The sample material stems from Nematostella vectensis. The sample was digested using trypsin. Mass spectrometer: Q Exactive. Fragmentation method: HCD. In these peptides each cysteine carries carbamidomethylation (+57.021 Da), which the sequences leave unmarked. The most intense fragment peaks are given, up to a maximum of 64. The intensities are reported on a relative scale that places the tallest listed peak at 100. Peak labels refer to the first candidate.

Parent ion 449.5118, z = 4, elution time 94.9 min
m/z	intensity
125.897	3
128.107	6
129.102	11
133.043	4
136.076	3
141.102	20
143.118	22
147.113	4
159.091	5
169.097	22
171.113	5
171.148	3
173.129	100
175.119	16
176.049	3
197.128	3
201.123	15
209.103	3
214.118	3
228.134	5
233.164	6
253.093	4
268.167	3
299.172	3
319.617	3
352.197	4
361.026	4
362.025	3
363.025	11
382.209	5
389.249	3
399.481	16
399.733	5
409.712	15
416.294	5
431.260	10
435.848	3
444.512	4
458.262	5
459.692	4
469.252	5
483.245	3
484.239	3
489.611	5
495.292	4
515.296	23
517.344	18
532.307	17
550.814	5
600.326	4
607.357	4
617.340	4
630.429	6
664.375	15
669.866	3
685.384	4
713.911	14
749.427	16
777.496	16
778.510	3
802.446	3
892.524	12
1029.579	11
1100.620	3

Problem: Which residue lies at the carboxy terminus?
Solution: Residue: lysine (K).

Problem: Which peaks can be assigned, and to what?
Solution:
| m/z | ion |
|---|---|
| 147.113 | y1 |
| 416.294 | y3 |
| 517.344 | y4 |
| 630.429 | y5 |
| 777.496 | y6 |
| 389.249 | y6++ |
| 892.524 | y7 |
| 1029.579 | y8 |
| 515.296 | y8++ |
| 1100.620 | y9 |
| 550.814 | y9++ |
| 607.357 | y10++ |
| 664.375 | y11++ |
| 713.911 | y12++ |
| 749.427 | y13++ |
| 532.307 | y14+++ |
| 399.481 | y14++++ |
| 201.123 | b2 |
| 129.102 | y1-H2O |
| 173.129 | a2 |
| 141.102 | internal PA-CO |
| 143.118 | internal AV-CO |
| 169.097 | internal PA |
| 171.113 | internal AV |
| 209.103 | internal AH |
| 214.118 | internal VN |
| 228.134 | internal NL |
| 253.093 | internal HD |
| 268.167 | internal PAV |
| 299.172 | internal NLA |
| 382.209 | internal PAVN |
| 495.292 | internal PAVNL |
| 399.733 | y14++++ iso1 |

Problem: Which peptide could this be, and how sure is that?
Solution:
* SIPAVNLAHDFITLRK | 0.99